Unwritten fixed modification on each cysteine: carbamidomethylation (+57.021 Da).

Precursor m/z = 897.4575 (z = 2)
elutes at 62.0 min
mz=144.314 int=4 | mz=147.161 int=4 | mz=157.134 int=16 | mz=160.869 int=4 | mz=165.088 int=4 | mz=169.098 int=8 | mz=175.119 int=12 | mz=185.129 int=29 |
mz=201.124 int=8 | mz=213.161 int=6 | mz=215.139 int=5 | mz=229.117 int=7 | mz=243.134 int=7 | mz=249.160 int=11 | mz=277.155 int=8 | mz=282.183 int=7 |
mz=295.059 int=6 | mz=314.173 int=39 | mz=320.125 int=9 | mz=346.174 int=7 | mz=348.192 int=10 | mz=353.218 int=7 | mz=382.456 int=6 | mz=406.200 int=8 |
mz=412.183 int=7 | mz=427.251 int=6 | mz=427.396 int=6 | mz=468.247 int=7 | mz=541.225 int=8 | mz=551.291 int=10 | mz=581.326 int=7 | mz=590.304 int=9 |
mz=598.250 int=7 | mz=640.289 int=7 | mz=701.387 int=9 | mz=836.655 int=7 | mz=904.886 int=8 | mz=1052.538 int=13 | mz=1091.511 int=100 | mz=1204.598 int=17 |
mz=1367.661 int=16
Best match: ALEIYLPGQEEVYNR
Match confidence: 99%
Precursor mass error: +0.5 ppm
Intensity explained: 66%
From protein: Cytochrome P450 61 (MMYC01_200966, A0A175WED0)
Position in protein: 166-180
Taxon: Madurella mycetomatis
Order taken from the database: A1-L2, P7-E11, V12-N14
Peak identities:
157.134 → a2
175.119 → y1
185.129 → b2
201.124 → int EV-CO
215.139 → int LE-CO
229.117 → int EV
243.134 → int LE
249.160 → int IY-CO
277.155 → int IY
314.173 → b3
406.200 → int EIY
412.183 → int PGQE
427.251 → b4
541.225 → int PGQEE
551.291 → y4
1091.511 → y9
1204.598 → y10
1367.661 → y11

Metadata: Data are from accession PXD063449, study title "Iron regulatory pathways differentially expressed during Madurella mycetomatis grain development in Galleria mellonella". The material is from Madurella mycetomatis. Experimental condition: strain: MM55; material: mycelia; treatment: iron limitation; time: 7 days; medium: iron-deplete yeast nitrogen base with glucose and glutamine, pH 6.5; extract: SDS lysate, FASP tryptic digest. The proteins were cleaved with trypsin. The spectra come from Q Exactive, and fragmentation was by HCD.